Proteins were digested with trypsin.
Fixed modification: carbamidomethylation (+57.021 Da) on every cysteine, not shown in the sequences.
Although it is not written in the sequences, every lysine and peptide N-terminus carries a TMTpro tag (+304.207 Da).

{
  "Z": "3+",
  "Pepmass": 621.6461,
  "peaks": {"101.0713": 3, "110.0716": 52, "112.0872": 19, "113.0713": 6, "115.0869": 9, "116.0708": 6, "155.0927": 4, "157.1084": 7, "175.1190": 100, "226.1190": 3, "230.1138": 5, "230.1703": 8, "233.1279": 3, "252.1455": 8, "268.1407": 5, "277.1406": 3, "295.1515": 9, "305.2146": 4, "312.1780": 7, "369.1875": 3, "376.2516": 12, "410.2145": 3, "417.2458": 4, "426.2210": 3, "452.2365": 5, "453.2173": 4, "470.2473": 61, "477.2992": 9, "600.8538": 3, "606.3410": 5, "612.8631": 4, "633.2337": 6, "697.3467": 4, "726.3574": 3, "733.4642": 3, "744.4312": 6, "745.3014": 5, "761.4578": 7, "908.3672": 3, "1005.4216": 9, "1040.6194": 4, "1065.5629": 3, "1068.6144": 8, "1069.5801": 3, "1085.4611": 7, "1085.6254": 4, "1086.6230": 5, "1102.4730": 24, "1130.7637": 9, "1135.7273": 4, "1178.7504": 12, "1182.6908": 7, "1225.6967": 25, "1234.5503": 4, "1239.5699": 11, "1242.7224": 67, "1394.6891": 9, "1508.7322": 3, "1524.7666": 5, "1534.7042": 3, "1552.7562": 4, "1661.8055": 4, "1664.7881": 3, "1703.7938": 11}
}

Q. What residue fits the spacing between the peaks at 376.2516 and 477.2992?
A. A residue mass of 101.0477, that of threonine (T), matches the observed gap of 101.0476.

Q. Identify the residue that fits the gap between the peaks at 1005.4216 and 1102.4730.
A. The residue mass of proline (P) is 97.0528, which matches the gap of 97.0514.

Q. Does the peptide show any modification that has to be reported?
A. The answer is no.

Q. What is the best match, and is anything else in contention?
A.
1. ATQRPPYCDGTHR	99%

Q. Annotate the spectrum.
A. Q immonium at 101.0713, H immonium at 110.0716, R-17 immonium at 112.0872, y1-18 at 157.1084, y1 at 175.1190, internal TQ at 230.1138, y2-17 at 295.1515, intact tag at 305.2146, y2 at 312.1780, b1 at 376.2516, y4-18 at 452.2365, y4-17 at 453.2173, y4 at 470.2473, b2 at 477.2992, internal PPYCD at 633.2337, b9^2 at 697.3467, a4 at 733.4642, b4-17 at 744.4312, y6 at 745.3014, b4 at 761.4578, y7 at 908.3672, y8 at 1005.4216, y9 at 1102.4730

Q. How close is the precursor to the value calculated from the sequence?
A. Referenced to the computed m/z of 621.6465, the error is -0.7 ppm.

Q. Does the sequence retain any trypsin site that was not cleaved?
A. No, none.

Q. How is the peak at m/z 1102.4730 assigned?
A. m/z 1102.4730 = y9; the last 9 residues (PPYCDGTHR), charge 1+.